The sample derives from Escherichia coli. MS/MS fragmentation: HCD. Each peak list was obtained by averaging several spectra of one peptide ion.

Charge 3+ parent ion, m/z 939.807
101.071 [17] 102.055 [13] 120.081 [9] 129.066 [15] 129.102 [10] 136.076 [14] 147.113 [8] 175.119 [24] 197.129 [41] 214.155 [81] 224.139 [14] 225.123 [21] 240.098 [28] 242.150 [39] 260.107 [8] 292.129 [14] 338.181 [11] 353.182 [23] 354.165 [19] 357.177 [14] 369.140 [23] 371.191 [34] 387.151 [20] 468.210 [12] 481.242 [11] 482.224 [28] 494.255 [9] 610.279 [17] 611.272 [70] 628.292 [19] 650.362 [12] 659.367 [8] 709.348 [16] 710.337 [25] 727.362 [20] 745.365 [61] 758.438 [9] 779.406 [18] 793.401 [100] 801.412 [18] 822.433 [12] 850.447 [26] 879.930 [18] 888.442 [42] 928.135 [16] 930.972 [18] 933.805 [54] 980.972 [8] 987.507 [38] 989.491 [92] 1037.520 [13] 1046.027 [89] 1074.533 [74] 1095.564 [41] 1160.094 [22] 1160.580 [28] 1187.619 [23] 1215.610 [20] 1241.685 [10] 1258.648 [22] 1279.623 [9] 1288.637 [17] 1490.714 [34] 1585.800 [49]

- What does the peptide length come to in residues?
  The peptide is 24 residues long.

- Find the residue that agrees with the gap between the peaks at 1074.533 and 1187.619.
  Gap: 113.086 | Match: leucine or isoleucine (L/I) | Residue mass: 113.084

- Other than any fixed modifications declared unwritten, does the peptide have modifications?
  Yes; oxidation to kynurenine on W10.

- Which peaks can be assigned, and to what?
  y1 +R at 175.119 | y2 +Y at 338.181 | y5 +NVV at 650.362 | y6 +E at 779.406 | y7 +A at 850.447 | y8 +H at 987.507 | y8 2+ at 494.255 | y9 +S at 1074.533 | y10 +I at 1187.619 | y11 +A at 1258.648 | y14 +PTE at 1585.800 | y14 2+ at 793.401 | y15 2+ +W[Trp->Kynurenin] at 888.442 | y17 2+ +TT at 989.491 | y18 2+ +L at 1046.027 | y19 2+ +V at 1095.564 | y20 2+ +E at 1160.094 | y22 2+ +EQ at 1288.637 | b2 +QI at 242.150 | b3 +E at 371.191 | b5 +QE at 628.292 | b6 +V at 727.362 | y15-NH3 2+ at 879.930 | y17-NH3 2+ at 980.972 | y18-NH3 2+ at 1037.520 | y22-H2O 2+ at 1279.623 | b2-H2O at 224.139 | b2-NH3 at 225.123 | b3-H2O at 353.182 | b3-NH3 at 354.165 | b4-H2O at 481.242 | b4-NH3 at 482.224 | b5-H2O at 610.279 | b5-NH3 at 611.272 | b6-H2O at 709.348 | b6-NH3 at 710.337 | b7-H2O at 822.433 | a1 at 101.071 | a2 at 214.155 | parent-H2O 3+ at 933.805 | int(TW[Trp->Kynurenin]) at 292.129 | int(QEV) at 357.177 | int(EQE-H2O) at 369.140 | int(EQE) at 387.151 | E immonium at 102.055 | Y immonium at 136.076 | y20 2+ isotope at 1160.580

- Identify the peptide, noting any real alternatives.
  QIEQEVLTTW[Trp->Kynurenin]PTEAISHAENVVYR
Conf.: firm, 99%